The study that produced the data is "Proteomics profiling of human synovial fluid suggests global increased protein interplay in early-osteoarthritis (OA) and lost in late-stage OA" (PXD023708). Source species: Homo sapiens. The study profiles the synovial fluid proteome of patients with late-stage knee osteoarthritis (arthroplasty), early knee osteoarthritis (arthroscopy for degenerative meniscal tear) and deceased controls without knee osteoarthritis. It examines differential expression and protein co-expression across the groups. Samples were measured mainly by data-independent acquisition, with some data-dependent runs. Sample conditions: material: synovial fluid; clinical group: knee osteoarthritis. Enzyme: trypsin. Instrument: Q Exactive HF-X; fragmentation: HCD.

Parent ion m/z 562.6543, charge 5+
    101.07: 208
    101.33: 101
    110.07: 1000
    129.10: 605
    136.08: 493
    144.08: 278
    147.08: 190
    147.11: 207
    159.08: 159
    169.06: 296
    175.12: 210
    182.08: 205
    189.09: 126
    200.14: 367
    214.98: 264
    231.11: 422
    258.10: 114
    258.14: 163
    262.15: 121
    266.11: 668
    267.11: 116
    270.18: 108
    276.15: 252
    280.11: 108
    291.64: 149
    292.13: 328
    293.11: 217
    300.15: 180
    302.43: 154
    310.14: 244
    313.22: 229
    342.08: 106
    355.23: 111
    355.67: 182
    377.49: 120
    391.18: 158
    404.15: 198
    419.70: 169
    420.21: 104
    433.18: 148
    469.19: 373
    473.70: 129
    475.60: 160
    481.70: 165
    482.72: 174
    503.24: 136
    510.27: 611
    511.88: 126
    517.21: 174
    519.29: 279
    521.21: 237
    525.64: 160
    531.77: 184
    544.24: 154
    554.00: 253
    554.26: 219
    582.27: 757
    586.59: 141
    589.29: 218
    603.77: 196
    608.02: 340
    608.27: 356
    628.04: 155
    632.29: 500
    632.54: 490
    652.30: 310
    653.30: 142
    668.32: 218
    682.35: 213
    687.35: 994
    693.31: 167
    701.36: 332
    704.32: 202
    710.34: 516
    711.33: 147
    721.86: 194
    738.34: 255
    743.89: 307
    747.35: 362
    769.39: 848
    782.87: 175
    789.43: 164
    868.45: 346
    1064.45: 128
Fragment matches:
175.12 y1
262.15 y2
519.29 y5
682.35 y6
769.39 y7
868.45 y8
531.77 y10 2+
589.29 y11 2+
668.32 y13 2+
747.35 y15 2+
782.87 y16 2+
738.34 y22 3+
521.21 b16 3+
1064.45 b22 2+
169.06 b2-H2O
266.11 b3-H2O
159.08 a2
258.14 int(SAV)
110.07 H immonium
136.08 Y immonium
Best candidate: EGPPSEHSGTEHASASAN[+0.9840]GHVSYSAVSR
Assignment confidence: 90%
Mods: deamidation on N18
Elemental formula: C115H173N37O46
Theoretical neutral mass: 2808.2335 Da
Error: +0.6 ppm
Explained intensity: 29%
Bonds covered: 13 of 27
Protein: Isoform Beta of Poliovirus receptor (PVR, P15151-2)
Location: 331-358
Species: Homo sapiens
Observed mass: 2808.235 Da
Order not fixed by the main ion series: E1-E6, H7-H12, S14-A15, G19-H20, S24-V26